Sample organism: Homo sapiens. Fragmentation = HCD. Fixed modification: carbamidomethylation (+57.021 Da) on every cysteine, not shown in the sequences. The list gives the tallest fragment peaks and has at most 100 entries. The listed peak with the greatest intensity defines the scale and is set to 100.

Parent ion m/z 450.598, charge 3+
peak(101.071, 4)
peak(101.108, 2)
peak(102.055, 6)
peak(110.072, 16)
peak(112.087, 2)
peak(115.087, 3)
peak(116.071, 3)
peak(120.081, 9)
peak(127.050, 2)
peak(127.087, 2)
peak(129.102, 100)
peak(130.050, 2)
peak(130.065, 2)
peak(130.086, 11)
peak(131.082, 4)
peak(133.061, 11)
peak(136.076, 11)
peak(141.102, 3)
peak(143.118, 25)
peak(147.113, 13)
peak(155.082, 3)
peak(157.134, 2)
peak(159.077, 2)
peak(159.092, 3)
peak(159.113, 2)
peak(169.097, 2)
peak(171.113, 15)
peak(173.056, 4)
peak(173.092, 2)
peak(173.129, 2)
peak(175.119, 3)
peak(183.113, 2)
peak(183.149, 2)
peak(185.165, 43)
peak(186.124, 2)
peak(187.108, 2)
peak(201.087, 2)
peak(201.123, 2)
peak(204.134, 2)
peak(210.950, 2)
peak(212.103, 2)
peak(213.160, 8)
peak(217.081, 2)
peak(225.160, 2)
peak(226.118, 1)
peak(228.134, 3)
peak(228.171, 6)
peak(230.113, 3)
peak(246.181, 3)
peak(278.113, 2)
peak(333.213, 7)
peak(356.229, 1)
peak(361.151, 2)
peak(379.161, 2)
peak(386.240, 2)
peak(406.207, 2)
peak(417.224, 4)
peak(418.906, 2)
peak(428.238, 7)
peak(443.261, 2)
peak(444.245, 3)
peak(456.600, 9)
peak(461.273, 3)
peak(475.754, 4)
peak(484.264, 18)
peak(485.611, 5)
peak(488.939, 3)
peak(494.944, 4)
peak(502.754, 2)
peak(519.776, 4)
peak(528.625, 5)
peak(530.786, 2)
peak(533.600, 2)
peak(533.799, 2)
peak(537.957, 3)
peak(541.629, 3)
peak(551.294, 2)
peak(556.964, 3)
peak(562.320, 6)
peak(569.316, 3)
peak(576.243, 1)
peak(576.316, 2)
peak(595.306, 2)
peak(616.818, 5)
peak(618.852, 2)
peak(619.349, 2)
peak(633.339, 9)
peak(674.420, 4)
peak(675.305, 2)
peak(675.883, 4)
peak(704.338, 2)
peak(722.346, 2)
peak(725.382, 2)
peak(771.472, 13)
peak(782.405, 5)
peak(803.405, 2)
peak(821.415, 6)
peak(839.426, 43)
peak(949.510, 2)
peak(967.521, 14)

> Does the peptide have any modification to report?
No, there is none to report.

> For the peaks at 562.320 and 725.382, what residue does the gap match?
The residue mass of tyrosine (Y) is 163.063, which matches the gap of 163.062.

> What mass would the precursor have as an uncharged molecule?
1348.772 Da, the result of (m/z minus 1.00728) times 3.

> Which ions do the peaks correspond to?
y1 147.113, y2 246.181, y3 333.213, y4 461.273, y5 562.320, y6 725.382, y7 782.405, y8 839.426, y9 967.521, y9²⁺ 484.264, y10²⁺ 533.799, y11²⁺ 569.316, y12²⁺ 618.852, b2 213.160, y1-H2O 129.102, y1-NH3 130.086, y2-H2O 228.171, y4-H2O 443.261, y4-NH3 444.245, y8-H2O 821.415, y9-H2O 949.510, y9-NH3²⁺ 475.754, a2 185.165, int. GGY 278.113, int. AVKG 356.229, int. GGYT 379.161, int. KGGY 406.207, immonium Q 101.071, immonium K 101.108, immonium Y 136.076, y12²⁺+i 619.349

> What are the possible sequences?
  IVAVKGGYTQSVK 0.99